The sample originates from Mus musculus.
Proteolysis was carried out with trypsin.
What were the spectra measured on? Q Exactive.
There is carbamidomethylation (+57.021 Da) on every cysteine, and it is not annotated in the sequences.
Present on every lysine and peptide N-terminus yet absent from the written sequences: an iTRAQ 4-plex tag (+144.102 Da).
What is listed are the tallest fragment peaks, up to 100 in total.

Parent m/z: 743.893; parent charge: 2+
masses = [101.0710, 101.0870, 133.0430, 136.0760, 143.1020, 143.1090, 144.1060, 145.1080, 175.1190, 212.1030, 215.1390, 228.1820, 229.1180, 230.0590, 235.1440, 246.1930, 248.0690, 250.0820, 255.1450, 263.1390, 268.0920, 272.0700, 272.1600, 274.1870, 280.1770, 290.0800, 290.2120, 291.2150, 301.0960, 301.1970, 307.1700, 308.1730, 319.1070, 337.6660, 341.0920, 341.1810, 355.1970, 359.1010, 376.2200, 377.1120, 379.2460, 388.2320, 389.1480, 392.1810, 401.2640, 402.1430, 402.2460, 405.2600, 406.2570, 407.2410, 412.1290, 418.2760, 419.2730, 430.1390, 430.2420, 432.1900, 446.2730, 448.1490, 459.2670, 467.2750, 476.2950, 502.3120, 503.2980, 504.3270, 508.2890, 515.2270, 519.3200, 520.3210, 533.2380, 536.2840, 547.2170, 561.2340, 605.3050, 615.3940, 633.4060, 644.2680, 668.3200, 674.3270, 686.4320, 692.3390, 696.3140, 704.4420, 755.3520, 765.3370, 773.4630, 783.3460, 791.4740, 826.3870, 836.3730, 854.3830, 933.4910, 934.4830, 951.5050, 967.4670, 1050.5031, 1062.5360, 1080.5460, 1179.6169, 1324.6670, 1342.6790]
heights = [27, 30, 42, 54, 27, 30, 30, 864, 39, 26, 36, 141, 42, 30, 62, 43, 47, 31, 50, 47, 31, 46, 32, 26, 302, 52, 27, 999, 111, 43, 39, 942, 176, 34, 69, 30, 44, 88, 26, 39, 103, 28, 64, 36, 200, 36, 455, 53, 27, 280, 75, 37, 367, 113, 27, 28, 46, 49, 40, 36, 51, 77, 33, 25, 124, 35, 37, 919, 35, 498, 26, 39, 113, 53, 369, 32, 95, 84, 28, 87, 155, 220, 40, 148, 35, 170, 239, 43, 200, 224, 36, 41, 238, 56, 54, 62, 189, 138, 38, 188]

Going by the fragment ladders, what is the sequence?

Precursor record: m/z 743.893 | charge 2+ | neutral mass 1485.771 Da.

For the y series, read from the C-terminus and start from water plus a proton (19.018):
y1 291.2150: +272.1972 = K(+144.10)
y2 419.2730: +128.0580 = Q
y3 520.3210: +101.0480 = T
y4 633.4060: +113.0850 = L/I
y5 704.4420: +71.0360 = A
y6 791.4740: +87.0320 = S
y7 951.5050: +160.0310 = C(+57.02)
y8 1080.5460: +129.0410 = E
y9 1179.6169: +99.0709 = V
MH+ exceeds the last y ion by 307.16, corresponding to Y with the terminal +144.10

We read the b series from the N-terminus, starting from a proton (1.007):
b1 308.1730: +307.1657 = Y with the terminal +144.10
b2 407.2410: +99.0680 = V
b3 536.2840: +129.0430 = E
b4 696.3140: +160.0300 = C(+57.02)
b5 783.3460: +87.0320 = S
b6 854.3830: +71.0370 = A
b7 967.4670: +113.0840 = L/I
The last b ion falls 501.30 short of MH+ minus water, which corresponds to a gap (residues unknown)

Matched to YVECSALTQK, 1485.774 Da calc. The ladders do not distinguish L from I.

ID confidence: 99%
Matched peaks:
- Q immonium, 101.0710
- C(cam) immonium, 133.0430
- Y immonium, 136.0760
- tag ion, 145.1080
- internal LT, 215.1390
- internal VE, 229.1180
- internal CS-18, 230.0590
- internal CS, 248.0690
- internal EC-18, 272.0700
- internal SAL, 272.1600
- y1-17, 274.1870
- a1, 280.1770
- internal EC, 290.0800
- y1, 291.2150
- internal CSA-18, 301.0960
- b1, 308.1730
- internal CSA, 319.1070
- internal ECS-18, 359.1010
- internal ECS, 377.1120
- a2, 379.2460
- internal VEC, 389.1480
- y2-18, 401.2640
- y2-17, 402.2460
- b2, 407.2410
- y2, 419.2730
- internal CSAL, 432.1900
- internal ECSA, 448.1490
- y3-18, 502.3120
- y3-17, 503.2980
- a3, 508.2890
- y3, 520.3210
- b3, 536.2840
- y4-18, 615.3940
- y4, 633.4060
- a4, 668.3200
- y5-18, 686.4320
- b4, 696.3140
- y5, 704.4420
- a5, 755.3520
- b5-18, 765.3370
- y6-18, 773.4630
- b5, 783.3460
- y6, 791.4740
- a6, 826.3870
- b6-18, 836.3730
- b6, 854.3830
- y7-18, 933.4910
- y7-17, 934.4830
- y7, 951.5050
- b7, 967.4670
- b8-18, 1050.5031
- y8-18, 1062.5360
- y8, 1080.5460
- y9, 1179.6169